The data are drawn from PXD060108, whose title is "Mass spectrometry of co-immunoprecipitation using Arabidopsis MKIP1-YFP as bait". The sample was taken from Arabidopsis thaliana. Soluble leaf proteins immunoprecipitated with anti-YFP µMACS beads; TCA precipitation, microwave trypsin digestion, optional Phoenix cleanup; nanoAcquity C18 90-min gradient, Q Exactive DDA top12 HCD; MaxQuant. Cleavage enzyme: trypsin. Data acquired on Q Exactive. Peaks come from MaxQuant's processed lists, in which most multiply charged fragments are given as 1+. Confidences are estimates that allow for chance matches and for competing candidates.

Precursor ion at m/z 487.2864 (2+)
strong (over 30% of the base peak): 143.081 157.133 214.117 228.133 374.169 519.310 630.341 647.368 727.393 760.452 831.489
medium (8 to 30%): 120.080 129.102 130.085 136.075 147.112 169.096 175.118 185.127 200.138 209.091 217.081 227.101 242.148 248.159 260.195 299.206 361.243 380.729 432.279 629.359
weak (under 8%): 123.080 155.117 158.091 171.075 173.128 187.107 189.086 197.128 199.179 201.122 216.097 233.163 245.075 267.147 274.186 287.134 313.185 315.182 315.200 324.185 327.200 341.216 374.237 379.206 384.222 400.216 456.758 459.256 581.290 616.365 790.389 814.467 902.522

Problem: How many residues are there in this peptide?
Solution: 10 residues long.

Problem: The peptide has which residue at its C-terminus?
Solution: K, lysine.

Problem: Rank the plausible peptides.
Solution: AAALQSALTK - near certain, 99%

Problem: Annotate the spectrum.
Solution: 147.11 y(1), 248.16 y(2), 361.24 y(3), 432.28 y(4), 519.31 y(5), 647.37 y(6), 324.19 y(6)++, 760.45 y(7), 380.73 y(7)++, 831.49 y(8), 902.52 y(9), 143.08 b(2), 214.12 b(3), 327.20 b(4), 129.10 y(1)-H2O, 130.09 y(1)-NH3, 629.36 y(6)-H2O, 630.34 y(6)-NH3, 315.18 y(6)-H2O++, 814.47 y(8)-NH3, 299.21 a(4), 157.13 int. AL-CO, 185.13 int. AL, 216.10 int. QS, 242.15 int. LQ, 287.13 int. QSA, 313.19 int. ALQ, 384.22 int. AALQ, 400.22 int. ALQS